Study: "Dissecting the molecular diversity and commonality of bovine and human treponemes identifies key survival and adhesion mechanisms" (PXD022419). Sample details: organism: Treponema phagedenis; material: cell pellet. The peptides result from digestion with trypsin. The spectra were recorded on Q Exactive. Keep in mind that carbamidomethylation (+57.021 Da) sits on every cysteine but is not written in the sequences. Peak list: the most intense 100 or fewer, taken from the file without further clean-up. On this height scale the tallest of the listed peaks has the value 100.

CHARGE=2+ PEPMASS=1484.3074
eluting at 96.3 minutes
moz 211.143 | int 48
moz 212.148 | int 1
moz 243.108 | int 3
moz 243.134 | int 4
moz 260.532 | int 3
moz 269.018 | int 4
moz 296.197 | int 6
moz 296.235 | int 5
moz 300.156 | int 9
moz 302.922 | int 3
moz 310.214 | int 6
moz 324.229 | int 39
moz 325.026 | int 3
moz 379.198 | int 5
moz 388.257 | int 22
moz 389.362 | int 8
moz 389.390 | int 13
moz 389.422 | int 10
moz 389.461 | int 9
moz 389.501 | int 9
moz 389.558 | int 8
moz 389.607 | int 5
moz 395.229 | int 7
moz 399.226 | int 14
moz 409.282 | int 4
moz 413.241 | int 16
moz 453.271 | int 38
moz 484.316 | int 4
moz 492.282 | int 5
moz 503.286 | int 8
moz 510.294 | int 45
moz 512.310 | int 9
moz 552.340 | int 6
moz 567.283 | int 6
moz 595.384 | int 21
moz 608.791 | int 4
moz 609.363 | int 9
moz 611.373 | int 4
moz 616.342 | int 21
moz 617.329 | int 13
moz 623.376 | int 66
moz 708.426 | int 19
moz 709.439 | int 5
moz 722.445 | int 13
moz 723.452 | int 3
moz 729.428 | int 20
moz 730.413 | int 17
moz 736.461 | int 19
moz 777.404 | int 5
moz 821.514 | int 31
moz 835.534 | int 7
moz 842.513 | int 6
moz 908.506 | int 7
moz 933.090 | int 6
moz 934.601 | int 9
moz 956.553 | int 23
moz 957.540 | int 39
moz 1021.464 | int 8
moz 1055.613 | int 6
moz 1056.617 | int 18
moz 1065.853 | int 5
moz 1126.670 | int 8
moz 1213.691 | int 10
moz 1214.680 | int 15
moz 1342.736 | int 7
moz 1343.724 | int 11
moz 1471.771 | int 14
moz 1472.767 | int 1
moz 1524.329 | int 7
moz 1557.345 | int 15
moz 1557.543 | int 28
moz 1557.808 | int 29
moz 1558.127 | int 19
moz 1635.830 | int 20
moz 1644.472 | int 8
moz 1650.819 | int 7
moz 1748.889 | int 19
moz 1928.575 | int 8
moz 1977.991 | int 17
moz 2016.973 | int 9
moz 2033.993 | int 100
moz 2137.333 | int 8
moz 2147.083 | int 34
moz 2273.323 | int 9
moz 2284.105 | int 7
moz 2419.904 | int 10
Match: VVPIIEGIIGDLNYEESAVNLLNNGAIK
Confidence in the match: 99%
Next best: none close
Chemical formula: C133H219N33O43
Monoisotopic mass: 2966.5965 Da
Bonds covered: 16 of 27
Precursor neutral mass: 2966.600 Da
Annotated peaks:
243.108  internal NGA
296.197  b3
300.156  internal IEG
310.214  internal VPI
324.229  internal PII
388.257  y4
399.226  internal IIGD
409.282  b4
413.241  internal IIEG
453.271  internal PIIE
510.294  internal PIIEG
616.342  y6
623.376  internal PIIEGI
708.426  b7
729.428  y7
821.514  b8
842.513  y8
934.601  b9
956.553  y9
1055.613  y10
1126.670  y11
1213.691  y12
1342.736  y13
1471.771  y14
1472.767  y14 M+1
1748.889  y16
2016.973  y19-NH3
2033.993  y19
2147.083  y20